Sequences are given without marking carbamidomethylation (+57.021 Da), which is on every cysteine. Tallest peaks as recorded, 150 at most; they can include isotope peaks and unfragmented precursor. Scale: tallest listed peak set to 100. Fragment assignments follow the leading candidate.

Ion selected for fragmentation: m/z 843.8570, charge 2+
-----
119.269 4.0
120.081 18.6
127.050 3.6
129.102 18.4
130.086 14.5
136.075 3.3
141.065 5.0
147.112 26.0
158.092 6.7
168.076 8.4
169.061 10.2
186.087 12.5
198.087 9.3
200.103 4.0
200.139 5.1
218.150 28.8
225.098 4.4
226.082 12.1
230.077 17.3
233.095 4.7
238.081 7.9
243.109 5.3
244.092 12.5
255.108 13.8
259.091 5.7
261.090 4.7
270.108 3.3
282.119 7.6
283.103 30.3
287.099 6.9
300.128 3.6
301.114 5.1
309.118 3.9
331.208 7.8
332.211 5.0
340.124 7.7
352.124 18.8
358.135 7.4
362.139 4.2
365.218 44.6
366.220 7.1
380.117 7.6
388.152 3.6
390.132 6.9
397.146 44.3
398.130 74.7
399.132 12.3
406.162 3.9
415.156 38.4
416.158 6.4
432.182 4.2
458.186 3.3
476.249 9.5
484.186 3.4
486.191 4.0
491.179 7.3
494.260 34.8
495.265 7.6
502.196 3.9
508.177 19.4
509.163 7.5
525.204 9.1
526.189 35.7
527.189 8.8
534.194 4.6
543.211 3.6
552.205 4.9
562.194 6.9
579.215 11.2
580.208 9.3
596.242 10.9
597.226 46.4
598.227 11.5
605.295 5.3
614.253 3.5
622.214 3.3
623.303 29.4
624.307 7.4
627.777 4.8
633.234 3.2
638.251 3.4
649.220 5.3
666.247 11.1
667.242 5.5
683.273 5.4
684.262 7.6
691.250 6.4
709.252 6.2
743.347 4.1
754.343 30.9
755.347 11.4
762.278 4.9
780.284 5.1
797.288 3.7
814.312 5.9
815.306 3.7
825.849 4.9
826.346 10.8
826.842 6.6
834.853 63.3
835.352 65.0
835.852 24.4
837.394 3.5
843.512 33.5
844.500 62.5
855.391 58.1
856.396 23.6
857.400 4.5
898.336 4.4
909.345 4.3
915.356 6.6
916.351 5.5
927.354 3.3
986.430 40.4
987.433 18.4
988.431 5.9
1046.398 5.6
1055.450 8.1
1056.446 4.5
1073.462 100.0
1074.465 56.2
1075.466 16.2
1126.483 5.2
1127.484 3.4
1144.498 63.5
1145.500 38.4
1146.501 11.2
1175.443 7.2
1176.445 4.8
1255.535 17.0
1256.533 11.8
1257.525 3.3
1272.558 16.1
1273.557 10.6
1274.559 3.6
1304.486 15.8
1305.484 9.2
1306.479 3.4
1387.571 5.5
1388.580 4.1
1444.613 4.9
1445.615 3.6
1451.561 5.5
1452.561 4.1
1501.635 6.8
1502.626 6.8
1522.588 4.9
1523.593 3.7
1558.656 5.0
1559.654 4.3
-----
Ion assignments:
imm. F: 120.08
y1-H2O: 129.10
y1-NH3: 130.09
y1: 147.11
a2: 158.09
b2-H2O: 168.08
b2-NH3: 169.06
b2: 186.09
QA internal: 200.10
y2-H2O: 200.14
y2: 218.15
b3-H2O: 225.10
b3-NH3: 226.08
GGD internal: 230.08
MT internal: 233.10
b3: 243.11
DQ internal: 244.09
EE internal: 259.09
ME internal: 261.09
b4-H2O: 282.12
b4-NH3: 283.10
GGGD internal: 287.10
b4: 300.13
GDQ internal: 301.11
GGDQ internal: 358.14
TME internal: 362.14
y3: 365.22
y3 isotope: 366.22
EEF-H2O internal: 388.15
MEE internal: 390.13
b5-H2O: 397.15
b5-NH3: 398.13
b5-NH3 isotope: 399.13
EEF internal: 406.16
b5: 415.16
b5 isotope: 416.16
y4-H2O: 476.25
TMEE internal: 491.18
y4: 494.26
y4 isotope: 495.27
b6-H2O: 525.20
b6-NH3: 526.19
b6-NH3 isotope: 527.19
b6: 543.21
b7-H2O: 596.24
b7-NH3: 597.23
b7-NH3 isotope: 598.23
y5-H2O: 605.30
b7: 614.25
y5: 623.30
y5 isotope: 624.31
y11-H2O^2: 627.78
b8-H2O: 683.27
b8-NH3: 684.26
y6: 754.34
y6 isotope: 755.35
b9-H2O: 814.31
p-H2O^2: 834.85
p-H2O^2 isotope: 835.35
p-H2O^2 2nd isotope: 835.85
y7: 855.39
y7 isotope: 856.40
y7 2nd isotope: 857.40
b10-H2O: 915.36
b10-H2O isotope: 916.35
y8: 986.43
y8 isotope: 987.43
y8 2nd isotope: 988.43
b11-H2O: 1046.40
y9-H2O: 1055.45
y9-H2O isotope: 1056.45
y9: 1073.46
y9 isotope: 1074.47
y9 2nd isotope: 1075.47
y10-H2O: 1126.48
y10-H2O isotope: 1127.48
y10: 1144.50
y10 isotope: 1145.50
y10 2nd isotope: 1146.50
b12-H2O: 1175.44
b12-H2O isotope: 1176.45
y11-NH3: 1255.54
y11-NH3 isotope: 1256.53
y11: 1272.56
y11 isotope: 1273.56
y11 2nd isotope: 1274.56
b13-H2O: 1304.49
b13-H2O isotope: 1305.48
b13-H2O 2nd isotope: 1306.48
y13: 1444.61
y13 isotope: 1445.62
b14-H2O: 1451.56
b14-H2O isotope: 1452.56
y14: 1501.64
b15-H2O: 1522.59
b15-H2O isotope: 1523.59
y15: 1558.66
y15 isotope: 1559.65
Match: QGGGDQASMTMEEFAK (very strong, 99%)
Modified residues: none
Chemical formula: C68H107N19O27S2
Theoretical neutral mass: 1685.7025 Da
Share of listed intensity explained: 80%
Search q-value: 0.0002
Protein: Threonine--tRNA ligase (thrS, D8DUN8)
Protein's organism: Segatella baroniae
Neutral mass: 1685.699 Da

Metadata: The sample comes from Segatella baroniae B14. Sample details: strain: B14; material: cells; medium: M2-B. Enzyme: trypsin. Recorded with HCD fragmentation (instrument: Q Exactive HF).